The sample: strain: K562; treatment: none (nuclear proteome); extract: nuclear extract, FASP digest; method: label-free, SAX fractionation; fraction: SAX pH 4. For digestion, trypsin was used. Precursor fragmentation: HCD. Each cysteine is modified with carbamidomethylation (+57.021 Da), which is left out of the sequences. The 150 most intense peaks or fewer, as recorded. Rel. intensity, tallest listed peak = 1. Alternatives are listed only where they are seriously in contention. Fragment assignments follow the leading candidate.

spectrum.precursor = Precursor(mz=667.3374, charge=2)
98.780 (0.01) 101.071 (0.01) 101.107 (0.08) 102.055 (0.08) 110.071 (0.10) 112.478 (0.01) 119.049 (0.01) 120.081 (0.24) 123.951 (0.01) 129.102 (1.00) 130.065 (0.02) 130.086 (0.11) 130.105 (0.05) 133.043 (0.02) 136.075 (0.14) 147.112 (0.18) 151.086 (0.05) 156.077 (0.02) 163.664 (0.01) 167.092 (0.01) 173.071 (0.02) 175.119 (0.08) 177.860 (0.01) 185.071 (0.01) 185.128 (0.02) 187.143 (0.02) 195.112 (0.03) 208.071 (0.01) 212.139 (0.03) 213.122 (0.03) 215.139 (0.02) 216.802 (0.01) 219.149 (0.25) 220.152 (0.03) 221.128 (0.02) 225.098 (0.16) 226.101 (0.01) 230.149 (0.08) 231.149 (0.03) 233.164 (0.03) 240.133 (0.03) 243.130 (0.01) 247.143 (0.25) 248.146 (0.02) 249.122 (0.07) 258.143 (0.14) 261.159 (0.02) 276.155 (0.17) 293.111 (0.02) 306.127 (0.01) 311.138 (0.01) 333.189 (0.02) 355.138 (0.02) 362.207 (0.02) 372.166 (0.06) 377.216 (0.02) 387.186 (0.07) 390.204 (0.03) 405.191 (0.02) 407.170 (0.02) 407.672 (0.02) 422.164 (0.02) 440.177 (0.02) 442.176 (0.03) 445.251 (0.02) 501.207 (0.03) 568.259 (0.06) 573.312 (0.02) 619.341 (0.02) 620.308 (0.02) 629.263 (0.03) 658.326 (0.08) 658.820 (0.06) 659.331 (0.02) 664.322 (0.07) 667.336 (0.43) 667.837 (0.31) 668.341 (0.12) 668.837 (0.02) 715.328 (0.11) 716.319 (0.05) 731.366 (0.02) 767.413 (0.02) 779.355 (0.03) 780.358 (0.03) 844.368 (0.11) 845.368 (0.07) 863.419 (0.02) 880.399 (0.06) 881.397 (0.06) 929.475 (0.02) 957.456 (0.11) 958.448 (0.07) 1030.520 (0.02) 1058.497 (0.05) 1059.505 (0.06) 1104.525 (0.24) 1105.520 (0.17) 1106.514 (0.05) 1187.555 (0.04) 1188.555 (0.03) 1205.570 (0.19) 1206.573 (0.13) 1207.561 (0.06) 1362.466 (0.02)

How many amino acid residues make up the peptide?
Its length is 10 residues.

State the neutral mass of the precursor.
First m/z − 1.00728, then × 2: 1332.660 Da.

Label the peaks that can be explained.
y1-H2O = 129.10 | parent++ = 667.34 | parent++ isotope = 667.84 | y8 = 1104.53 | imm F = 120.08 | y9 = 1205.57 | y1 = 147.11 | y2 = 276.16 | y8 isotope = 1105.52 | y2-H2O = 258.14 | imm Y = 136.08 | y9 isotope = 1206.57 | parent++ 2nd isotope = 668.34 | y6 = 844.37 | y7 = 957.46 | y1-NH3 = 130.09 | y5 = 715.33 | b2 = 230.15 | imm E = 102.06 | a1 = 101.11 | parent-H2O++ = 658.33 | y3-H2O = 387.19 | internal TF = 249.12 | y6 isotope = 845.37 | y4 = 568.26 | y1-H2O isotope = 130.11 | y8 2nd isotope = 1106.51 | b9 = 1187.56 | internal FLE = 390.20 | b2-NH3 = 213.12 | internal FL-CO = 233.16 | b2-H2O = 212.14 | b9 isotope = 1188.56 | parent++ 3rd isotope = 668.84 | b5 = 619.34 | b7 = 929.48 | internal YE = 293.11 | internal EFY = 440.18 | internal TFL = 362.21 | b3 = 377.22 | internal TF-CO = 221.13 | internal FL = 261.16 | internal FY = 311.14

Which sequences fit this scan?
KTFLEFYEEK
Posterior probability: 99%

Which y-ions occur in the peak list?
y1, y2, y4, y5, y6, y7, y8 and y9.

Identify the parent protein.
mRNA cap guanine-N(7) methyltransferase (RNMT, O43148), residues 393 to 402.

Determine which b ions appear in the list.
b2, b3, b5, b7 and b9.

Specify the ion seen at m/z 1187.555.
The peak at m/z 1187.555 is assigned to b9, which represents the first 9 residues (KTFLEFYEE), charge 1+.